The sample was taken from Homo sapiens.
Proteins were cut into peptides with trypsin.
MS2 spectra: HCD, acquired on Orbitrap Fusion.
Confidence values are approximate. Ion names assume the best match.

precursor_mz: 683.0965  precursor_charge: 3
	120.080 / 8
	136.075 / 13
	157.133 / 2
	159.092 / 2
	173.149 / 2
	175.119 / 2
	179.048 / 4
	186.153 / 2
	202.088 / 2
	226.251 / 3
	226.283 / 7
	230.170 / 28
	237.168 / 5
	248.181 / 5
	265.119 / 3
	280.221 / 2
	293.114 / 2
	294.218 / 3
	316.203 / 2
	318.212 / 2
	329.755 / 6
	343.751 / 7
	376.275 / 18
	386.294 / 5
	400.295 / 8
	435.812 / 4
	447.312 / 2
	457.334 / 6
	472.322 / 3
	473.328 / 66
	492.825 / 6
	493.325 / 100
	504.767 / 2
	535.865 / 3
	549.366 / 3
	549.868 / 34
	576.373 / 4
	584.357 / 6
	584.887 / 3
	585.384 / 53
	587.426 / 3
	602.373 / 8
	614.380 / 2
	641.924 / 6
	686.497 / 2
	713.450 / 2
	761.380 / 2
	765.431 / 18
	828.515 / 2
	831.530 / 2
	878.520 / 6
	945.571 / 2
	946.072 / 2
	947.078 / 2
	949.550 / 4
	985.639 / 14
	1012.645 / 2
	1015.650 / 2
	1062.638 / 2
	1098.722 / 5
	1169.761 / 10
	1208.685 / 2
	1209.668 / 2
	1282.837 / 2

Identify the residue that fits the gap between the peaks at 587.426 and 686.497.
That is a gap of 99.071, so it matches valine (V) (residue mass 99.068).

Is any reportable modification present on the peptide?
Yes. Present: a TMT 6/10/11-plex tag on the N-terminus, a TMT 6/10/11-plex tag on K1 and a TMT 6/10/11-plex tag on K12.

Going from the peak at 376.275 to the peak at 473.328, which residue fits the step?
The difference is 97.053, which corresponds to proline (P), residue mass 97.053.

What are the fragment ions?
376.275: y1+ +K(+229.16)
473.328: y2+ +P
237.168: y2++
602.373: y3+ +E
765.431: y4+ +Y
878.520: y5+ +I
949.550: y6+ +A
1062.638: y7+ +L
587.426: b1+ +(+229.16)-K(+229.16)
294.218: b1++
686.497: b2+ +V
343.751: b2++
400.295: b3++ +L
435.812: b4++ +A
985.639: b5+ +D
493.325: b5++
1098.722: b6+ +L
549.868: b6++
1169.761: b7+ +A
585.384: b7++
1282.837: b8+ +I
641.924: b8++
584.357: y3-H2O+
576.373: b7-H2O++
265.119: int YE-CO
293.114: int YE
136.075: Imm-Y
230.170: tag ion

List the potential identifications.
(+229.16)-K(+229.16)VLADLAIYEPK(+229.16) [99%]

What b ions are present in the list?
b1, b2, b3, b4, b5, b6, b7 and b8.

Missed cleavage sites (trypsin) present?
1 left uncut: after K1.

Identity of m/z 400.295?
Assignment for m/z 400.295: b3++, i.e. the first 3 residues (KVL), charge 2+.